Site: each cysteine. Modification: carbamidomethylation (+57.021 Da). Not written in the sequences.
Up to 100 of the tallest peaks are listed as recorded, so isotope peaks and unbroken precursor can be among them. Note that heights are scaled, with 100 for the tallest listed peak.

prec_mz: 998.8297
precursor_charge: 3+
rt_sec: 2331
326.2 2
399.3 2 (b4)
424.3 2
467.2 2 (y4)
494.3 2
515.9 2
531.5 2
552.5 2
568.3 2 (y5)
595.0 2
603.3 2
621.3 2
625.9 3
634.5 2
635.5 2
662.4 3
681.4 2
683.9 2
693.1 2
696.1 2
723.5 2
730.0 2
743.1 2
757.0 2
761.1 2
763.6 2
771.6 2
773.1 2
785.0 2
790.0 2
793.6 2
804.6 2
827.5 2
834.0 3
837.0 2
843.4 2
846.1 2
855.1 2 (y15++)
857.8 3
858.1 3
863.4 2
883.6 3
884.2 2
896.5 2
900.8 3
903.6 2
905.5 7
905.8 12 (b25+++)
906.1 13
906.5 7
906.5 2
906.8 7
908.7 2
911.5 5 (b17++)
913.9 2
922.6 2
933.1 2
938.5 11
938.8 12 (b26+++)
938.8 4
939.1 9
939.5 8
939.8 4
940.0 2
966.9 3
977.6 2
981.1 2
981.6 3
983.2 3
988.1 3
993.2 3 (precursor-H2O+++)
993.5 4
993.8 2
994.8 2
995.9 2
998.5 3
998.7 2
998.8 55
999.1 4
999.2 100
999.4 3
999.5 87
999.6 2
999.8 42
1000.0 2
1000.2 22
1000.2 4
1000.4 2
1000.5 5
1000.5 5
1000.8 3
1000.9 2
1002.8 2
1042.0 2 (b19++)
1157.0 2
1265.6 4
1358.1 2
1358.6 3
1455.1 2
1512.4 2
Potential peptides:
1) (+42.01)-SIGVPIKVLHEAEGHIVTCETNTGEVY	speculative, 35%

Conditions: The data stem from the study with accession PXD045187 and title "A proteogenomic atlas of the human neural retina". Sample source (organism): Homo sapiens. Sample conditions: material: neural retina; clinical group: healthy (no visual impairment). Digestion: chymotrypsin. Measurements were performed with timsTOF Pro 2 as the instrument. Low-resolution MS/MS; allow 0.5 m/z on fragment masses.